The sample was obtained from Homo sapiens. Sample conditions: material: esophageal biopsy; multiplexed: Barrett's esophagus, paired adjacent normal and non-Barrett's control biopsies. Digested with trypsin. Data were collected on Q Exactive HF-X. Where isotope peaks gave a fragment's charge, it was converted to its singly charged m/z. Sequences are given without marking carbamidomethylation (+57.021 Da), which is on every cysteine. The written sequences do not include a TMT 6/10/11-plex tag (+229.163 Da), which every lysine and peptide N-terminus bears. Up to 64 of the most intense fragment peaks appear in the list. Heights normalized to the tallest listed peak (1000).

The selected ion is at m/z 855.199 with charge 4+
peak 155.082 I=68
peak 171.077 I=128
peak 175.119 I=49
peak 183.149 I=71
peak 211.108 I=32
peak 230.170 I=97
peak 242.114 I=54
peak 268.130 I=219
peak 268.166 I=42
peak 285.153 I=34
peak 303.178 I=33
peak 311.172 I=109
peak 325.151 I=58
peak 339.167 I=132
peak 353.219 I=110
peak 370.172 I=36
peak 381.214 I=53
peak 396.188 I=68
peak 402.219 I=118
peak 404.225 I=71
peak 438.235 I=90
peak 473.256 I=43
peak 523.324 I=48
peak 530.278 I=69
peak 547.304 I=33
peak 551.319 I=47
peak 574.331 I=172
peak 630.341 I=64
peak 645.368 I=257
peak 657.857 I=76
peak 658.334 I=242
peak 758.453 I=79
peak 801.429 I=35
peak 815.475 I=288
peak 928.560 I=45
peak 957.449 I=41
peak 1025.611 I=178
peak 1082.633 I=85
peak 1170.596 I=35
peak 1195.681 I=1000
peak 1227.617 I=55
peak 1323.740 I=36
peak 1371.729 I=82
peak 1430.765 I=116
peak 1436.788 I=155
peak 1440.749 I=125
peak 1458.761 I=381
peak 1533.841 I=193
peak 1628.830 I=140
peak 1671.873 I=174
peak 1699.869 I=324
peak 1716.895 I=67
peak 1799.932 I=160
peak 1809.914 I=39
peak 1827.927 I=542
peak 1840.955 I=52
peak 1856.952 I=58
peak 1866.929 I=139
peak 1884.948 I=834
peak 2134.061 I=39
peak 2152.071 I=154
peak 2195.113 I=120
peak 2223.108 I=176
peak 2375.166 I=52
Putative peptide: GDAGQP[+15.9949]GEKGSP[+15.9949]GAQGPP[+15.9949]GAP[+15.9949]GPLGIAGITGAR [70%] or none of these [30%]
Measured neutral mass: 3416.767 Da
Fragment ions: 155.08 = int GP; 171.08 = int P[+15.9949]G; 175.12 = y_1; 211.11 = int PP[+15.9949]; 230.17 = cleaved tag; 242.11 = int QP[+15.9949]; 268.13 = int GPP[+15.9949]; 268.17 = int GPL; 303.18 = y_3; 325.15 = int GPP[+15.9949]G; 339.17 = int PP[+15.9949]GA; 370.17 = int AGQP[+15.9949]; 381.21 = int P[+15.9949]GPL; 396.19 = int QGPP[+15.9949]; 402.22 = b_2; 404.23 = y_4; 438.24 = int P[+15.9949]GPLG; 473.26 = b_3; 530.28 = b_4; 551.32 = int P[+15.9949]GPLGI; 574.33 = y_6; 630.34 = a_5; 645.37 = y_7; 657.86 = b_9++; 658.33 = b_5; 758.45 = y_8; 801.43 = int P[+15.9949]GEKGS; 815.48 = y_9; 928.56 = y_10; 957.45 = b_8; 1025.61 = y_11; 1082.63 = y_12; 1195.68 = y_13; 1323.74 = y_15; 1371.73 = b_10; 1430.77 = a_11; 1436.79 = y_16; 1440.75 = b_11-H2O; 1458.76 = b_11; 1533.84 = y_17; 1628.83 = b_13; 1671.87 = a_14; 1699.87 = b_14; 1799.93 = a_15; 1809.91 = b_15-H2O; 1827.93 = b_15; 1856.95 = a_16; 1866.93 = b_16-H2O; 1884.95 = b_16; 2134.06 = b_19-H2O; 2152.07 = b_19; 2195.11 = a_20; 2223.11 = b_20; 2375.17 = b_22-H2O